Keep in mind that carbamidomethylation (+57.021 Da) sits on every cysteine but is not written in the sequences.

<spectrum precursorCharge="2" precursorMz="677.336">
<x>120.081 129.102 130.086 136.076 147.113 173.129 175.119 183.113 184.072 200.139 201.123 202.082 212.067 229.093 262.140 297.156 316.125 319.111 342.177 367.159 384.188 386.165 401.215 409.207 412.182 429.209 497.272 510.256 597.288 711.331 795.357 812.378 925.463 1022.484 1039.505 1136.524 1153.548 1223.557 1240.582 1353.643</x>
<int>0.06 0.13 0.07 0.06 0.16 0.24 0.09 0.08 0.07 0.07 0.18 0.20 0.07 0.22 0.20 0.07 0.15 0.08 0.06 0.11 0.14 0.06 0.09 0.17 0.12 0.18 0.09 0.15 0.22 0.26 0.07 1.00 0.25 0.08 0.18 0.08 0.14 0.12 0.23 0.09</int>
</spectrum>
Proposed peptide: ISNNITNSTFDK [99%]
Modified residues: none
Chemical formula: C57H92N16O22
Explained intensity: 86%
Cleavages seen: 11 of 11
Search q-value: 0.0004
Fragment annotation:
- 120.081: imm. F
- 129.102: y1-18
- 130.086: y1-17
- 147.113: y1
- 173.129: a2
- 183.113: b2-18
- 184.072: SN-18 internal
- 201.123: b2
- 202.082: SN internal
- 229.093: NN internal
- 262.140: y2
- 297.156: b3-18
- 316.125: SNN internal
- 342.177: NNI internal
- 401.215: a4
- 409.207: y3
- 412.182: b4-17
- 429.209: b4
- 510.256: y4
- 597.288: y5
- 711.331: y6
- 795.357: y7-17
- 812.378: y7
- 925.463: y8
- 1022.484: y9-17
- 1039.505: y9
- 1136.524: y10-17
- 1153.548: y10
- 1223.557: y11-17
- 1240.582: y11

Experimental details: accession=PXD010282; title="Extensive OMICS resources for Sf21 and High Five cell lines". Species in the dataset: Spodoptera frugiperda and Trichoplusia ni. Digestion enzyme: trypsin. Fragment peaks have been charge-reduced to 1+ wherever their charge could be determined.